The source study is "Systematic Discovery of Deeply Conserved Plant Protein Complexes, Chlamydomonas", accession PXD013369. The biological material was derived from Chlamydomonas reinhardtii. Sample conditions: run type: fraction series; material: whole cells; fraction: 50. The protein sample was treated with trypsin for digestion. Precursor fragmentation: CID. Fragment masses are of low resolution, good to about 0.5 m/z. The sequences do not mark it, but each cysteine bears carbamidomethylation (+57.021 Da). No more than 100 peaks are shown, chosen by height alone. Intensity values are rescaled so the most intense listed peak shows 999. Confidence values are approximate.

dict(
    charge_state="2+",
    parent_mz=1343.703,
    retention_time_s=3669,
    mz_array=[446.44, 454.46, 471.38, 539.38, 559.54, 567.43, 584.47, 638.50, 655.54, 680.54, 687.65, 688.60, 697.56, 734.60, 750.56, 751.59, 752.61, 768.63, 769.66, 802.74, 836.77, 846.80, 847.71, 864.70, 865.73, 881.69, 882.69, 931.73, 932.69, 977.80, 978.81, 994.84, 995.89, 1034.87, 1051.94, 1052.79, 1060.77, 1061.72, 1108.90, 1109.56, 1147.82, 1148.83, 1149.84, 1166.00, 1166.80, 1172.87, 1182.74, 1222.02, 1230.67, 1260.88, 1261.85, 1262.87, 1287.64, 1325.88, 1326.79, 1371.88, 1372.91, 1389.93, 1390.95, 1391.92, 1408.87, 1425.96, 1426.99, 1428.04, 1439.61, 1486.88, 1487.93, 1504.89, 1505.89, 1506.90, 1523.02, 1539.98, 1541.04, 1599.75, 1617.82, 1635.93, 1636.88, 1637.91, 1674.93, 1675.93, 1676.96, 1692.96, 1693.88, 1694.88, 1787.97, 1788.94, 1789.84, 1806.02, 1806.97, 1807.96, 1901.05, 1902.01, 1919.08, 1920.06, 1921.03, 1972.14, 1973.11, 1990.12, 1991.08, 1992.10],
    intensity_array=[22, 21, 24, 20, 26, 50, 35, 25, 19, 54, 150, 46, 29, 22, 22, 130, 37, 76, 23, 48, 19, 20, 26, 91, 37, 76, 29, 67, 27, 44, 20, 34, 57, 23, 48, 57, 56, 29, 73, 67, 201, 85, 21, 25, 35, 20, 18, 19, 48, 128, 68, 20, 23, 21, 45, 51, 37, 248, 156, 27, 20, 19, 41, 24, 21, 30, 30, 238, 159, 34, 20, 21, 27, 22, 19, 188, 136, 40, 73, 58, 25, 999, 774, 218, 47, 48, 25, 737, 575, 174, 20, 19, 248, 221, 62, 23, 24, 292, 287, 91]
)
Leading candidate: NLQDIIAILGMDELSEEDKLTVAR
Estimated probability: 99%
PTMs: none | Molecular formula: C115H196N30O41S | Theoretical neutral mass: 2685.3895 Da | Explained intensity: 81% | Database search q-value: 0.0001 | From protein: ATP synthase subunit beta, mitochondrial (ATP2, P38482) | Protein positions: 412-435 | Species: Chlamydomonas reinhardtii | Precursor neutral mass: 2685.391 Da
Assigned peaks: 446.44 [y4+] | 454.46 [b4-NH3+] | 471.38 [b4+] | 559.54 [y5+] | 567.43 [b5-NH3+] | 584.47 [b5+] | 680.54 [b6-NH3+] | 687.65 [y6+] | 688.60 [y6+ 13C] | 697.56 [b6+] | 750.56 [b7-H2O+] | 751.59 [b7-NH3+] | 752.61 [b7-NH3+ 13C] | 768.63 [b7+] | 769.66 [b7+ 13C] | 802.74 [y7+] | 864.70 [b8-NH3+] | 865.73 [b8-NH3+ 13C] | 881.69 [b8+] | 882.69 [b8+ 13C] | 931.73 [y8+] | 932.69 [y8+ 13C] | 977.80 [b9-NH3+] | 978.81 [b9-NH3+ 13C] | 994.84 [b9+] | 1034.87 [b10-NH3+] | 1060.77 [y9+] | 1061.72 [y9+ 13C] | 1108.90 [y20++] | 1147.82 [y10+] | 1148.83 [y10+ 13C] | 1260.88 [y11+] | 1261.85 [y11+ 13C] | 1371.88 [y12-H2O+] | 1389.93 [y12+] | 1390.95 [y12+ 13C] | 1408.87 [b13-H2O+] | 1426.99 [b13+] | 1428.04 [b13+ 13C] | 1486.88 [y13-H2O+] | 1504.89 [y13+] | 1505.89 [y13+ 13C] | 1523.02 [b14-NH3+] | 1539.98 [b14+] | 1635.93 [y14+] | 1636.88 [y14+ 13C] | 1674.93 [y15-H2O+] | 1692.96 [y15+] | 1693.88 [y15+ 13C] | 1787.97 [y16-H2O+] | 1806.02 [y16+] | 1806.97 [y16+ 13C] | 1919.08 [y17+] | 1920.06 [y17+ 13C] | 1990.12 [y18+] | 1991.08 [y18+ 13C]